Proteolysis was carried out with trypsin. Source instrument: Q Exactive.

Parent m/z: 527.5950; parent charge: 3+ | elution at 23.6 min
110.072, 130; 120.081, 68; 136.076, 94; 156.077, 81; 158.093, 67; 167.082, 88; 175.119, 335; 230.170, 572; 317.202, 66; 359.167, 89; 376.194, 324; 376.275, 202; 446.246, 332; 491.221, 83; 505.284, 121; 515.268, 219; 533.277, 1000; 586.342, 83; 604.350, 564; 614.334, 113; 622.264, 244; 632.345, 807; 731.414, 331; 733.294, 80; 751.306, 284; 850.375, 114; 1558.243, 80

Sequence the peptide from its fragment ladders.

The precursor m/z of 527.5950 at charge 3+ translates to a neutral mass of 1579.763 Da.

Beginning at water plus a proton (19.018), read the y ions from the C-terminus:
y1 175.119: +156.101 = R
y3 376.194: +201.075 = a gap that fits N + S (order open)
y4 491.221: +115.027 = D
y5 622.264: +131.043 = M
y6 751.306: +129.042 = E
y7 850.375: +99.069 = V
MH+ exceeds the last y ion by 730.40, corresponding to unidentified residues

b series from the N-terminal end, starting value H+ (1.007):
b2 446.246: +445.239 = a gap that fits D + T, or E + S, after taking off the terminal +229.16 (order open)
b3 533.277: +87.031 = S
b4 632.345: +99.068 = V
b5 731.414: +99.069 = V

These steps get as far as [gap 445.239]SVVVEMD[gap 201.075]R, leaving the gaps open.

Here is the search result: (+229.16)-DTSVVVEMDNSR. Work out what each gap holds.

The gap of 445.239 is (+229.16)-DT, calculated 445.238.
The gap of 201.075 is NS, calculated 201.075.
The peptide's calculated mass is 1579.771 Da.

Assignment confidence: 0.99
Peak labels:
158.09: y1-NH3
175.12: y1
230.17: intact tag
317.20: a1
359.17: y3-NH3
376.19: y3
446.25: b2
491.22: y4
505.28: a3
515.27: b3-H2O
533.28: b3
604.35: a4
614.33: b4-H2O
622.26: y5
632.35: b4
731.41: b5
733.29: y6-H2O
751.31: y6
850.38: y7